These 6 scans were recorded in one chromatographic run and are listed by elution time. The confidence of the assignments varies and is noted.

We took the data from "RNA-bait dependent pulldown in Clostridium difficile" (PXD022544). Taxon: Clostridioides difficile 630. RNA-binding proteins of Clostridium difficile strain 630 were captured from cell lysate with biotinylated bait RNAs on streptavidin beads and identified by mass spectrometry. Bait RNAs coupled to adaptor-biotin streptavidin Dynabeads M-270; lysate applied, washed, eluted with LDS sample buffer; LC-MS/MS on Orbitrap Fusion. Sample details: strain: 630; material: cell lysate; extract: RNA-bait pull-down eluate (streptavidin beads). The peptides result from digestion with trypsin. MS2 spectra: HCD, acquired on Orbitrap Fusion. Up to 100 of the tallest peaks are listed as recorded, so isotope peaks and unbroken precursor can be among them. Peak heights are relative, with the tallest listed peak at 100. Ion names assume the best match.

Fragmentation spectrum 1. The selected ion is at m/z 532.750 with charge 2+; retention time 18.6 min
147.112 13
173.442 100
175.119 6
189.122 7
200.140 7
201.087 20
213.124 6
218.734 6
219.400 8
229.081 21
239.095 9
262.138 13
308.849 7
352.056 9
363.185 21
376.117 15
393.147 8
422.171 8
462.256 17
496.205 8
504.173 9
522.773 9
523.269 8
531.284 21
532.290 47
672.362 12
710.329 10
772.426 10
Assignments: y(1) 147.112; a(2) 201.087; b(2) 229.081; y(2) 262.138; y(3) 363.185; b(3) 376.117; y(4) 462.256; b(4) 504.173; y(6)-NH3 672.362
Matches:
1. (+26)-SDM(ox)QVVTDK, probability 90%

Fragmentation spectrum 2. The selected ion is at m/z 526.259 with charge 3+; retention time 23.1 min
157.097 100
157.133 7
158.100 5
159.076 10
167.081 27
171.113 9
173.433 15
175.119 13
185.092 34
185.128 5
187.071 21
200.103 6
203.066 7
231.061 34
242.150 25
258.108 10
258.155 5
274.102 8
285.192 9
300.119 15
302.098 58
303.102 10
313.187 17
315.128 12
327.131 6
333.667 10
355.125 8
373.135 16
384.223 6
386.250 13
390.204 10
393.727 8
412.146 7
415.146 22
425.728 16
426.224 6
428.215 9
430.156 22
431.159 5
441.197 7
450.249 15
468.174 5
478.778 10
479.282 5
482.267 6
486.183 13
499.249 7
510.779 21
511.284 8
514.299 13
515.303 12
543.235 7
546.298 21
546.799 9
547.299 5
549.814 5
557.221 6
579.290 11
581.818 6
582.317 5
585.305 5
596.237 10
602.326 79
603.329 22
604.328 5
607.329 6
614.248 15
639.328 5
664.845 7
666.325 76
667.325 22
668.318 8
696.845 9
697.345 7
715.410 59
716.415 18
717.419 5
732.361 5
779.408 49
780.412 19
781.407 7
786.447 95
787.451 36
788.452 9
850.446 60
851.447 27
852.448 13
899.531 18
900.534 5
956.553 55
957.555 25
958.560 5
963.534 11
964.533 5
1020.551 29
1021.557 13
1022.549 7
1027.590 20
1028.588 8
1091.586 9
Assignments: a(2) 157.097; internal LA-CO 157.133; a(2) 13C 158.100; internal AD-CO 159.076; b(2)-H2O 167.081; internal GL 171.113; y(1) 175.119; b(2) 185.092; internal LA 185.128; internal AD 187.071; internal AAG 200.103; internal DD-CO 203.066; internal DD 231.061; internal AGL 242.150; internal DAA 258.108; y(2)-CH4SO 258.155; b(3) 300.119; internal ADD 302.098; internal ADD 13C 303.102; internal AAGL 313.187; internal DAAG 315.128; y(5)²⁺ 333.667; internal ADDA 373.135; y(3)-CH4SO 386.250; y(6)²⁺ 390.204; y(7)-CH4SO²⁺ 393.727; b(4) 415.146; y(7)²⁺ 425.728; y(3) 450.249; b(5)-H2O 468.174; y(9)-CH4SO²⁺ 478.778; y(9)-CH4SO²⁺ 13C 479.282; y(8)²⁺ 482.267; b(5) 486.183; y(9)²⁺ 510.779; y(9)²⁺ 13C 511.284; y(10)-CH4SO²⁺ 514.299; y(10)²⁺ 546.298; y(10)²⁺ 13C 546.799; y(10)²⁺ 13C2 547.299; y(11)-CH4SO²⁺ 549.814; b(6) 557.221; y(4) 579.290; y(11)²⁺ 581.818; y(11)²⁺ 13C 582.317; b(7)-H2O 596.237; y(5)-CH4SO 602.326; y(5)-CH4SO 13C 603.329; y(5)-CH4SO 13C2 604.328; y(12)-CH4SO²⁺ 607.329; b(7) 614.248; y(12)²⁺ 639.328; y(13)-CH4SO²⁺ 664.845; y(5) 666.325; y(5) 13C 667.325; y(13)²⁺ 696.845; y(13)²⁺ 13C 697.345; y(6)-CH4SO 715.410; y(6)-CH4SO 13C 716.415; y(6)-CH4SO 13C2 717.419; y(14)²⁺ 732.361; y(6) 779.408; y(6) 13C 780.412; y(7)-CH4SO 786.447; y(7)-CH4SO 13C 787.451; y(7)-CH4SO 13C2 788.452; y(7) 850.446; y(7) 13C 851.447; y(7) 13C2 852.448; y(8)-CH4SO 899.531; y(8)-CH4SO 13C 900.534; y(9)-CH4SO 956.553; y(9)-CH4SO 13C 957.555; y(9)-CH4SO 13C2 958.560; y(8) 963.534; y(8) 13C 964.533; y(9) 1020.551; y(9) 13C 1021.557; y(10)-CH4SO 1027.590; y(10)-CH4SO 13C 1028.588; y(10) 1091.586
Matches:
1. (ac)-AADDAAGLAISEKM(ox)R, probability 85%
2. anything else, probability 15%

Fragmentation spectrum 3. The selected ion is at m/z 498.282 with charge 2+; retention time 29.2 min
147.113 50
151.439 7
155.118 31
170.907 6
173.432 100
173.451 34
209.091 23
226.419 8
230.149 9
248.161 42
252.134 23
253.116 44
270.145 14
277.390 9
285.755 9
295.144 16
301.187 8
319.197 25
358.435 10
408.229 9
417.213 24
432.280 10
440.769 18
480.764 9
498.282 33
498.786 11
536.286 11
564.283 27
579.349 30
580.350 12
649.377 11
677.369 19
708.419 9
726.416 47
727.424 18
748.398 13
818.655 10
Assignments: y(1) 147.113; y(2)-H2O 230.149; y(2) 248.161; b(2)-H2O 252.134; b(2)-NH3 253.116; b(2) 270.145; internal FF 295.144; y(3)-H2O 301.187; y(3) 319.197; internal FFL 408.229; b(3) 417.213; y(4) 432.280; p²⁺ 498.282; p²⁺ 13C 498.786; a(4) 536.286; b(4) 564.283; y(5) 579.349; y(5) 13C 580.350; b(5) 677.369; y(6)-H2O 708.419; y(6) 726.416; y(6) 13C 727.424; b(6) 748.398
Matches:
1. (+26)-DKFFLATK, probability 90%

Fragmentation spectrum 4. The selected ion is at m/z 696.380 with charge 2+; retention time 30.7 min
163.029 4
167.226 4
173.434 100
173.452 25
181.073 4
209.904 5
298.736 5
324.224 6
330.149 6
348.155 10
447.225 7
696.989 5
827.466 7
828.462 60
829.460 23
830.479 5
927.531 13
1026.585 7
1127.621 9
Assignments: b(3)-H2O 348.155; b(4)-H2O 447.225; y(8) 828.462; y(8) 13C 829.460; y(9) 927.531; y(10) 1026.585; y(11) 1127.621
Matches:
1. YTTVVPILGSGQ(deam)R, probability 80%
2. anything else, probability 20%

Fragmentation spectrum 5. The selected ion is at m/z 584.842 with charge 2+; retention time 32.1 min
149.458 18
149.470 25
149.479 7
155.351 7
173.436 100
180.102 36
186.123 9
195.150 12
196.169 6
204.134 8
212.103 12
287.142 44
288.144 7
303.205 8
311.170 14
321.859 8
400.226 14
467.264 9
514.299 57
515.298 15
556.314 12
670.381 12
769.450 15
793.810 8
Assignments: y(2)-H2O 186.123; y(2) 204.134; b(2) 287.142; b(2) 13C 288.144; y(3) 303.205; internal VPN 311.170; b(3) 400.226; y(5) 514.299; y(5) 13C 515.298; b(5) 556.314; y(7) 670.381; y(8) 769.450
Matches:
1. (ac)-IMIVGVPNVGK, probability 90%

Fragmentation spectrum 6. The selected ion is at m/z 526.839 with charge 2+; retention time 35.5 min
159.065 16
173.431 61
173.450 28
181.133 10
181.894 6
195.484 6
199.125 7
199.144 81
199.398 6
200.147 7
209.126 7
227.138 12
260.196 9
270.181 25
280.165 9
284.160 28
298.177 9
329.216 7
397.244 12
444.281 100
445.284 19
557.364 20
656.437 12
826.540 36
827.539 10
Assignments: a(2) 199.144; a(2) 13C 200.147; b(2)-H2O 209.126; b(2) 227.138; y(2) 260.196; y(5)-H2O²⁺ 270.181; internal IPS-H2O 280.165; b(3) 284.160; internal IPS 298.177; y(3)-H2O 329.216; b(4) 397.244; y(4) 444.281; y(4) 13C 445.284; y(5) 557.364; y(6) 656.437; y(8) 826.540; y(8) 13C 827.539
Matches:
1. (ac)-AIGLVIPSLK, probability 80%
2. anything else, probability 20%